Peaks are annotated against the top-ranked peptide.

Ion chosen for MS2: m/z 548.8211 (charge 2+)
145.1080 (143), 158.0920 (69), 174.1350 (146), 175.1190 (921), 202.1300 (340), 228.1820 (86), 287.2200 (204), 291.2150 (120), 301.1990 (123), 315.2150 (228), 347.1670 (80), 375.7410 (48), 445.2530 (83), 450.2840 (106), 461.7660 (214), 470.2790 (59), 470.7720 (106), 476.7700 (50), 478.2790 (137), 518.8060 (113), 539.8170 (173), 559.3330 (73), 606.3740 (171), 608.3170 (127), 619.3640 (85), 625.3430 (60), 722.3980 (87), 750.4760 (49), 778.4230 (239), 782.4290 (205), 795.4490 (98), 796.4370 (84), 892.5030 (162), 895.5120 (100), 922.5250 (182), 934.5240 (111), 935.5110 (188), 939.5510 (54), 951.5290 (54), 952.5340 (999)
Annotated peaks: 175.1190 y1+ +R | 347.1670 y3+ +GD | 619.3640 y4+ +K[iTRAQ4plex] | 782.4290 y5+ +Y | 895.5120 y6+ +I | 202.1300 b1+ +[iTRAQ4plex]-G | 315.2150 b2+ +I | 478.2790 b3+ +Y | 750.4760 b4+ +K[iTRAQ4plex] | 375.7410 b4++ | 922.5250 b6+ +GD | 461.7660 b6++ | 158.0920 y1-NH3+ | 174.1350 a1+ | 287.2200 a2+ | 450.2840 a3+ | 539.8170 prec-H2O++ | 445.2530 int. K[iTRAQ4plex]GD | 606.3740 int. IYK[iTRAQ4plex]G | 608.3170 int. YK[iTRAQ4plex]GD | 145.1080 cleaved tag
Proposed sequence: [iTRAQ4plex]-GIYK[iTRAQ4plex]GDR
Certainty: firm
Close rivals: none close
Formula: C43[13C]6H81N13[15N]2O13
Calculated mass: 1095.6280 Da
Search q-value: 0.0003
Species: Mus musculus
Order taken from the database: G5-D6

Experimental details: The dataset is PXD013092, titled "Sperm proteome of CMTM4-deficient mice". Source species: Mus musculus. The sample: material: sperm; itraq mix: Cmtm4 knockout and wild type. Enzymatic digestion was performed using trypsin. Measurements were performed with Q Exactive as the instrument.